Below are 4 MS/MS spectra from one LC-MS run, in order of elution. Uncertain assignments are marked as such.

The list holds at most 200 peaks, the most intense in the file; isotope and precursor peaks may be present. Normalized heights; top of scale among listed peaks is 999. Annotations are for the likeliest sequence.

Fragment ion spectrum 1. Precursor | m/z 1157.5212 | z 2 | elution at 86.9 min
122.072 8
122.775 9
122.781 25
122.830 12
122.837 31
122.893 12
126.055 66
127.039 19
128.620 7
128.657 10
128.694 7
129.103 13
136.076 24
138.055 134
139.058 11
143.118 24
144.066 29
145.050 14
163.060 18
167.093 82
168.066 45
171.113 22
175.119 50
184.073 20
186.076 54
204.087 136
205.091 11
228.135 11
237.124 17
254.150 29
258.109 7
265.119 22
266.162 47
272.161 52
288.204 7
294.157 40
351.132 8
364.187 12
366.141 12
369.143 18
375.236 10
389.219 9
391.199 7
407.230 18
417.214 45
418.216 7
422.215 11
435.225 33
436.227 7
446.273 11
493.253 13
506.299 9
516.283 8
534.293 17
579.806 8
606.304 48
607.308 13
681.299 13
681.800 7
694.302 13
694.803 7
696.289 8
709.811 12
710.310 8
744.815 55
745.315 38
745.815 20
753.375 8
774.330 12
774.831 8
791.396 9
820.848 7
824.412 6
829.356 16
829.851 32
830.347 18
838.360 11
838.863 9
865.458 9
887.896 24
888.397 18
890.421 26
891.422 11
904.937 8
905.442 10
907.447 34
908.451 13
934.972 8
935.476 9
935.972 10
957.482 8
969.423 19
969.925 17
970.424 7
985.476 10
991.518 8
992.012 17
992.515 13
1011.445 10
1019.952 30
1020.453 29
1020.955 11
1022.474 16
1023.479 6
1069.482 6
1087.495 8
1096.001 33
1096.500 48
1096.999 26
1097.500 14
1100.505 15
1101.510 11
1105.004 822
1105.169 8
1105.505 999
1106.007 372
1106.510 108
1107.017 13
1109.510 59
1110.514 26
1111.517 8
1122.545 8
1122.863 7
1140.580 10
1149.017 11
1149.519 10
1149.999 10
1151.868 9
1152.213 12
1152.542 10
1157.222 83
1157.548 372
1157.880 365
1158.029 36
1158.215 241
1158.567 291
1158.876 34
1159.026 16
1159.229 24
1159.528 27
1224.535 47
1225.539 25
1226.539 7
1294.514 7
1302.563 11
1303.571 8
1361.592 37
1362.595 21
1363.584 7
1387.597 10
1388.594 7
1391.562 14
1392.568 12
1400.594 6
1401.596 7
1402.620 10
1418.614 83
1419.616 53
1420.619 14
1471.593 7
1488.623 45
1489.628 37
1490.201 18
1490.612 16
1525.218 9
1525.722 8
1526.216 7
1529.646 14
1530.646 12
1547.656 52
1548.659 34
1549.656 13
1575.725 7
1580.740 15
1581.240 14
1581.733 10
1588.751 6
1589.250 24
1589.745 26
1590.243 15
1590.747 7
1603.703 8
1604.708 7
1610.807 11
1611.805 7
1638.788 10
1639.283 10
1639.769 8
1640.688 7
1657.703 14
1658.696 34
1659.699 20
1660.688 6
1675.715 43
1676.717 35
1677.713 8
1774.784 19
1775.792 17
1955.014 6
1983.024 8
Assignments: no ion series assigned
First choice: no reliable match

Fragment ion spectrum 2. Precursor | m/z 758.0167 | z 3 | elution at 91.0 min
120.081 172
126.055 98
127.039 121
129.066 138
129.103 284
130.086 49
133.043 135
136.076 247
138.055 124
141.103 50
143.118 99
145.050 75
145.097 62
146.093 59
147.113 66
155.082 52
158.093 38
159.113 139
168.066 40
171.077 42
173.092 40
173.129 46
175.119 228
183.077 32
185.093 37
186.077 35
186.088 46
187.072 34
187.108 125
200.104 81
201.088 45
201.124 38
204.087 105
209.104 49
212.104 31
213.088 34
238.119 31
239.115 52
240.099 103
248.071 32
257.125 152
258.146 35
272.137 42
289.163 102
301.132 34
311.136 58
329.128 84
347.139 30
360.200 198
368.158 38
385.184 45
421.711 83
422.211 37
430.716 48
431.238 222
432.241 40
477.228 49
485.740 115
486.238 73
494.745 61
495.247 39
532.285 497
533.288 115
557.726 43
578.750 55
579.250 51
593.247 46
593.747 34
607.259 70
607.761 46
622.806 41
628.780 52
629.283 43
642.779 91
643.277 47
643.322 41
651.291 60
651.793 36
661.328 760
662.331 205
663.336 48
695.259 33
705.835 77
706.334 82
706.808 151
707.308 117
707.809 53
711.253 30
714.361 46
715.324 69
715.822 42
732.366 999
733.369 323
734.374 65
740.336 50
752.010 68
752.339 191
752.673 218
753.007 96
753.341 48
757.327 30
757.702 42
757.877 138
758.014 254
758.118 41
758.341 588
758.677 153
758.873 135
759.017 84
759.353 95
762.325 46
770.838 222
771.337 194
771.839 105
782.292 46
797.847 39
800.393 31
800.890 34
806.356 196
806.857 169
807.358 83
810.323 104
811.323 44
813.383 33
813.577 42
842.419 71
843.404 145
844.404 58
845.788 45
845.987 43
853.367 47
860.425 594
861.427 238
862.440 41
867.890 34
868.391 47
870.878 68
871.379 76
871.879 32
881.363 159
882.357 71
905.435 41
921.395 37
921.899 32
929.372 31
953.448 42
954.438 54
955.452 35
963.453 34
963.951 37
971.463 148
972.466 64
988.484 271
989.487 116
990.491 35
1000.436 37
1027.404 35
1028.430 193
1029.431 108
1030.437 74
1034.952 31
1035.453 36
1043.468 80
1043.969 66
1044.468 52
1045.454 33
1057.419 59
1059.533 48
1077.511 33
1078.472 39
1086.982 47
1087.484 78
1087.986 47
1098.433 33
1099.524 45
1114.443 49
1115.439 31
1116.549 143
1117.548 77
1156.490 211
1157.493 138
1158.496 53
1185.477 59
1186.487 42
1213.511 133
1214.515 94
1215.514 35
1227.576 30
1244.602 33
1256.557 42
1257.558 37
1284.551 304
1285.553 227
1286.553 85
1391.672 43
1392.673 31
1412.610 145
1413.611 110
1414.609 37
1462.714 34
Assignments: 175.119 -> y(1)+; 289.163 -> y(2)+; 360.200 -> y(3)+; 431.238 -> y(4)+; 532.285 -> y(5)+; 661.328 -> y(6)+; 732.366 -> y(7)+; 860.425 -> y(8)+; 430.716 -> y(8)++; 988.484 -> y(9)+; 494.745 -> y(9)++; 1116.549 -> y(11)+; 1244.602 -> y(12)+; 622.806 -> y(12)++; 1391.672 -> y(13)+; 1462.714 -> y(14)+; 800.393 -> y(15)++; 963.453 -> y(17)++; 1043.468 -> y(18)++; 1086.982 -> y(19)++; 187.108 -> b(2)+; 347.139 -> b(3)+; 810.323 -> b(6)+; 881.363 -> b(7)+; 1028.430 -> b(8)+; 1156.490 -> b(9)+; 578.750 -> b(9)++; 1213.511 -> b(10)+; 607.259 -> b(10)++; 1284.551 -> b(11)+; 642.779 -> b(11)++; 1412.610 -> b(12)+; 706.808 -> b(12)++; 770.838 -> b(13)++; 806.356 -> b(14)++; 870.878 -> b(15)++; 921.395 -> b(16)++; 158.093 -> y(1)-NH3+; 272.137 -> y(2)-NH3+; 643.322 -> y(6)-H2O+; 714.361 -> y(7)-H2O+; 842.419 -> y(8)-H2O+; 843.404 -> y(8)-NH3+; 421.711 -> y(8)-H2O++; 971.463 -> y(9)-NH3+; 485.740 -> y(9)-H2O++; 1099.524 -> y(11)-NH3+; 1227.576 -> y(12)-NH3+; 954.438 -> y(17)-H2O++; 1034.952 -> y(18)-NH3++; 1078.472 -> y(19)-NH3++; 329.128 -> b(3)-H2O+; 762.325 -> b(13)-NH3++; 797.847 -> b(14)-NH3++; 159.113 -> a(2)+; 853.367 -> a(7)+; 1000.436 -> a(8)+; 1256.557 -> a(11)+; 752.010 -> precursor-H2O+++; 752.339 -> precursor-NH3+++; 758.014 -> precursor+++; 129.066 -> internal-GA; 145.097 -> internal-TA-CO; 155.082 -> internal-TA-H2O; 173.092 -> internal-TA; 183.077 -> internal-AE-H2O; 186.088 -> internal-QG; 200.104 -> internal-AQ; 201.088 -> internal-AE; 209.104 -> internal-HA; 248.071 -> internal-SC[Carbamidomethyl]; 257.125 -> internal-QQ; 301.132 -> internal-YH; 385.184 -> internal-QGAQ; 120.081 -> imm F; 133.043 -> imm C(cam); 136.076 -> imm Y; 422.211 -> y(8)-H2O++ M+1; 432.241 -> y(4)+ M+1; 486.238 -> y(9)-H2O++ M+1; 495.247 -> y(9)++ M+1; 533.288 -> y(5)+ M+1; 579.250 -> b(9)++ M+1; 607.761 -> b(10)++ M+1; 643.277 -> b(11)++ M+1; 662.331 -> y(6)+ M+1; 663.336 -> y(6)+ M+2; 707.308 -> b(12)++ M+1; 707.809 -> b(12)++ M+2; 733.369 -> y(7)+ M+1; 734.374 -> y(7)+ M+2; 752.673 -> precursor-NH3+++ M+1; 753.007 -> precursor-NH3+++ M+2; 753.341 -> precursor-NH3+++ M+3; 771.337 -> b(13)++ M+1; 771.839 -> b(13)++ M+2; 800.890 -> y(15)++ M+1; 806.857 -> b(14)++ M+1; 807.358 -> b(14)++ M+2; 811.323 -> b(6)+ M+1; 844.404 -> y(8)-NH3+ M+1; 861.427 -> y(8)+ M+1; 871.379 -> b(15)++ M+1; 871.879 -> b(15)++ M+2; 921.899 -> b(16)++ M+1; 963.951 -> y(17)++ M+1; 972.466 -> y(9)-NH3+ M+1; 989.487 -> y(9)+ M+1; 990.491 -> y(9)+ M+2; 1029.431 -> b(8)+ M+1; 1030.437 -> b(8)+ M+2; 1035.453 -> y(18)-NH3++ M+1; 1043.969 -> y(18)++ M+1; 1044.468 -> y(18)++ M+2; 1087.484 -> y(19)++ M+1; 1087.986 -> y(19)++ M+2; 1117.548 -> y(11)+ M+1; 1157.493 -> b(9)+ M+1; 1158.496 -> b(9)+ M+2; 1214.515 -> b(10)+ M+1; 1215.514 -> b(10)+ M+2; 1257.558 -> a(11)+ M+1; 1285.553 -> b(11)+ M+1; 1286.553 -> b(11)+ M+2; 1392.673 -> y(13)+ M+1; 1413.611 -> b(12)+ M+1; 1414.609 -> b(12)+ M+2
First choice: VSC[Carbamidomethyl]YYHAFQGAQQAETAANR - very strong, 99%
Formula: C97H142N30O32S

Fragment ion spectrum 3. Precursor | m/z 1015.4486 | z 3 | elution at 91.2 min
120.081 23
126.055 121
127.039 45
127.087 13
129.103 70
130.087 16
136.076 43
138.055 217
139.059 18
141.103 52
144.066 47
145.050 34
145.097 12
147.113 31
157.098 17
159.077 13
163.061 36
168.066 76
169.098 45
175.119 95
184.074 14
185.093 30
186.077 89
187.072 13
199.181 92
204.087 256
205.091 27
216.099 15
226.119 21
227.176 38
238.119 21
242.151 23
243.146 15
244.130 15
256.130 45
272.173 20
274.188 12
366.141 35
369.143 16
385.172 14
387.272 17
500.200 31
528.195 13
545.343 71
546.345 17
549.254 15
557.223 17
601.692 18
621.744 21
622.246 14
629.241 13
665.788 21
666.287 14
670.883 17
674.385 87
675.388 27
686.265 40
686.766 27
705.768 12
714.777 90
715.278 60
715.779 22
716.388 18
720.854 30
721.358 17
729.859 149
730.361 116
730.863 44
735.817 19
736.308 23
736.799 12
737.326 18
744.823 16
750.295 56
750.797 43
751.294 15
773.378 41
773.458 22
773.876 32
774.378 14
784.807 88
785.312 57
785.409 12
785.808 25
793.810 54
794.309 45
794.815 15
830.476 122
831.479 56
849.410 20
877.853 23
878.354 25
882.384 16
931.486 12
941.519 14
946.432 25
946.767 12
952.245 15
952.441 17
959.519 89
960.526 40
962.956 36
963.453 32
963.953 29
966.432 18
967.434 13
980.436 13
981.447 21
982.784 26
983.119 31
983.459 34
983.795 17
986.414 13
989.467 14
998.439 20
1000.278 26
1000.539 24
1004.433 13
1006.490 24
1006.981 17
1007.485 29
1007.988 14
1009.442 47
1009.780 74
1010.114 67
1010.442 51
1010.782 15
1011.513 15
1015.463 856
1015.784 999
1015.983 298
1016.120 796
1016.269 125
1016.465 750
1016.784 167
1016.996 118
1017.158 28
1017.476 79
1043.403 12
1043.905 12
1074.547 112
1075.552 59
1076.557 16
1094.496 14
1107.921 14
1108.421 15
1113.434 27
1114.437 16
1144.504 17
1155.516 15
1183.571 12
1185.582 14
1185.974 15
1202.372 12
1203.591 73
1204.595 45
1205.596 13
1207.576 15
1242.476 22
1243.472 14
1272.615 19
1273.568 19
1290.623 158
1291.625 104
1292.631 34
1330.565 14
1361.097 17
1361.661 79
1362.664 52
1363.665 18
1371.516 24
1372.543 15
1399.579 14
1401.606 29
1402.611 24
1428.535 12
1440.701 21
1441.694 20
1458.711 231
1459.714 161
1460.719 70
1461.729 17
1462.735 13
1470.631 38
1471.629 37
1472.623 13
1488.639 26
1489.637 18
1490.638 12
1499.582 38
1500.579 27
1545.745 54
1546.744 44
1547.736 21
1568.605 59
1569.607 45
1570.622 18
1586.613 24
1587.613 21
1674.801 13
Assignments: 175.119 -> y(1)+; 274.188 -> y(2)+; 387.272 -> y(3)+; 545.343 -> y(5)+; 674.385 -> y(6)+; 773.458 -> y(7)+; 830.476 -> y(8)+; 959.519 -> y(9)+; 1074.547 -> y(10)+; 1203.591 -> y(11)+; 1290.623 -> y(12)+; 1361.661 -> y(13)+; 1458.711 -> y(14)+; 729.859 -> y(14)++; 1545.745 -> y(15)+; 773.378 -> y(15)++; 227.176 -> b(2)+; 716.388 -> b(7)+; 1113.434 -> b(10)+; 557.223 -> b(10)++; 1242.476 -> b(11)+; 621.744 -> b(11)++; 1371.516 -> b(12)+; 686.265 -> b(12)++; 1428.535 -> b(13)+; 714.777 -> b(13)++; 1499.582 -> b(14)+; 750.295 -> b(14)++; 1586.613 -> b(15)+; 793.810 -> b(15)++; 877.853 -> b(17)++; 1043.403 -> b(20)++; 1107.921 -> b(21)++; 1185.974 -> b(23)++; 1185.582 -> y(11)-H2O+; 1272.615 -> y(12)-H2O+; 1440.701 -> y(14)-H2O+; 720.854 -> y(14)-H2O++; 785.409 -> b(8)-H3PO4+; 1144.504 -> b(11)-H3PO4+; 1330.565 -> b(13)-H3PO4+; 665.788 -> b(13)-H3PO4++; 705.768 -> b(13)-H2O++; 1401.606 -> b(14)-H3PO4+; 1488.639 -> b(15)-H3PO4+; 1568.605 -> b(15)-H2O+; 744.823 -> b(15)-H3PO4++; 784.807 -> b(15)-H2O++; 199.181 -> a(2)+; 982.784 -> precursor-H3PO4+++; 1009.442 -> precursor-H2O+++; 129.103 -> internal-GV-CO; 141.103 -> internal-PA-CO; 157.098 -> internal-GV; 159.077 -> internal-AS; 169.098 -> internal-PA; 185.093 -> internal-SP; 187.072 -> internal-EG; 216.099 -> internal-AGS; 238.119 -> internal-ASP-H2O; 242.151 -> internal-IAG; 256.130 -> internal-ASP; 385.172 -> internal-PASE; 500.200 -> internal-PASED; 629.241 -> internal-PASEDE; 546.345 -> y(5)+ M+1; 622.246 -> b(11)++ M+1; 666.287 -> b(13)-H3PO4++ M+1; 675.388 -> y(6)+ M+1; 686.766 -> b(12)++ M+1; 715.278 -> b(13)++ M+1; 715.779 -> b(13)++ M+2; 721.358 -> y(14)-H2O++ M+1; 730.361 -> y(14)++ M+1; 730.863 -> y(14)++ M+2; 750.797 -> b(14)++ M+1; 751.294 -> b(14)++ M+2; 773.876 -> y(15)++ M+1; 774.378 -> y(15)++ M+2; 785.312 -> b(15)-H2O++ M+1; 785.808 -> b(15)-H2O++ M+2; 794.309 -> b(15)++ M+1; 794.815 -> b(15)++ M+2; 831.479 -> y(8)+ M+1; 878.354 -> b(17)++ M+1; 960.526 -> y(9)+ M+1; 983.119 -> precursor-H3PO4+++ M+1; 983.459 -> precursor-H3PO4+++ M+2; 983.795 -> precursor-H3PO4+++ M+3; 1009.780 -> precursor-H2O+++ M+1; 1010.114 -> precursor-H2O+++ M+2; 1010.442 -> precursor-H2O+++ M+3; 1043.905 -> b(20)++ M+1; 1075.552 -> y(10)+ M+1; 1076.557 -> y(10)+ M+2; 1108.421 -> b(21)++ M+1; 1114.437 -> b(10)+ M+1; 1204.595 -> y(11)+ M+1; 1205.596 -> y(11)+ M+2; 1243.472 -> b(11)+ M+1; 1291.625 -> y(12)+ M+1; 1292.631 -> y(12)+ M+2; 1362.664 -> y(13)+ M+1; 1363.665 -> y(13)+ M+2; 1402.611 -> b(14)-H3PO4+ M+1; 1441.694 -> y(14)-H2O+ M+1; 1459.714 -> y(14)+ M+1; 1460.719 -> y(14)+ M+2; 1461.729 -> y(14)+ M+3; 1489.637 -> b(15)-H3PO4+ M+1; 1490.638 -> b(15)-H3PO4+ M+2; 1500.579 -> b(14)+ M+1; 1546.744 -> y(15)+ M+1; 1547.736 -> y(15)+ M+2; 1569.607 -> b(15)-H2O+ M+1; 1570.622 -> b(15)-H2O+ M+2; 1587.613 -> b(15)+ M+1
First choice: LIAGSHHS[Phospho]DDEEGASPASEDEGVEGTLVR - strong, 90%; else LIAGS[Phospho]HHSDDEEGASPASEDEGVEGTLVR - very weak, 10%
The doubt is over which residue is modified.
Formula: C121H191N36O54P

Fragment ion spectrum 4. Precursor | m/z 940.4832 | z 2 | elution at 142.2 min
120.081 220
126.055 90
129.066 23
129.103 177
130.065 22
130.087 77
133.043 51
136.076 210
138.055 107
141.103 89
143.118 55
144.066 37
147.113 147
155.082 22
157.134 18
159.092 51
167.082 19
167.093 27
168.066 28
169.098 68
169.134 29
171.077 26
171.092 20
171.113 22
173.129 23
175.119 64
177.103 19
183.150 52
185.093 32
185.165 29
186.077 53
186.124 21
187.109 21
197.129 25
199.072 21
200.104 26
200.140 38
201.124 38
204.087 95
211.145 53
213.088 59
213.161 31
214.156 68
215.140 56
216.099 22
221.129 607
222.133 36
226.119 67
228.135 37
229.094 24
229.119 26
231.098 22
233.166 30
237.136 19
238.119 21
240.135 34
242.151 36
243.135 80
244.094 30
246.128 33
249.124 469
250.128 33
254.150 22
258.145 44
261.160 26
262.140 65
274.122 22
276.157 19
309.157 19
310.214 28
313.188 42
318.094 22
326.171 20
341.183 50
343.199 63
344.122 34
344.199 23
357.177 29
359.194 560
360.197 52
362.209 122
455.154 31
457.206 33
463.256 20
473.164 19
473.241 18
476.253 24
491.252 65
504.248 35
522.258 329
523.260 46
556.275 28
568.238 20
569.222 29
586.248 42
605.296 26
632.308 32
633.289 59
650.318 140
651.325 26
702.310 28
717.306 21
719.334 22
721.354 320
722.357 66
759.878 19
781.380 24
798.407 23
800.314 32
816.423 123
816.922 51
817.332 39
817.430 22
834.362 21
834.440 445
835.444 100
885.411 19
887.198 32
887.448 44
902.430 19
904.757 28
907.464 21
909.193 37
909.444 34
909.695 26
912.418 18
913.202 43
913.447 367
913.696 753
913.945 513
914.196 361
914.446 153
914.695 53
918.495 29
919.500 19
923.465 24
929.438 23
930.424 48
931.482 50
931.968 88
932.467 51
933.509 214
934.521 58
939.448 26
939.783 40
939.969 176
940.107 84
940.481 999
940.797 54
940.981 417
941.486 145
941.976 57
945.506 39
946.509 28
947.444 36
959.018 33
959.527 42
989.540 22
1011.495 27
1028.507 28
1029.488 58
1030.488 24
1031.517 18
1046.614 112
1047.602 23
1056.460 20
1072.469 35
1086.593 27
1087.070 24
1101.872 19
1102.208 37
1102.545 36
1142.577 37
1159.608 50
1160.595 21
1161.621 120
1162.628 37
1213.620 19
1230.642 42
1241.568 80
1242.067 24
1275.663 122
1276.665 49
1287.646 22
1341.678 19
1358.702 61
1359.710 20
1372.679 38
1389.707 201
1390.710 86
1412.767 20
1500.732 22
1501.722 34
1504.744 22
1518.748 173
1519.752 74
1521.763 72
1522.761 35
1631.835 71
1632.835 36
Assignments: no ion series assigned
First choice: unknown

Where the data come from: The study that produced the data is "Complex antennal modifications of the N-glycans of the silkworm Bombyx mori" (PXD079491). Organism of origin: Bombyx mori. Sample conditions: extract: HILIC glycopeptide enrichment, trypsin in-solution digest. Digested with trypsin. Acquisition details: instrument Q Exactive HF, fragmentation HCD.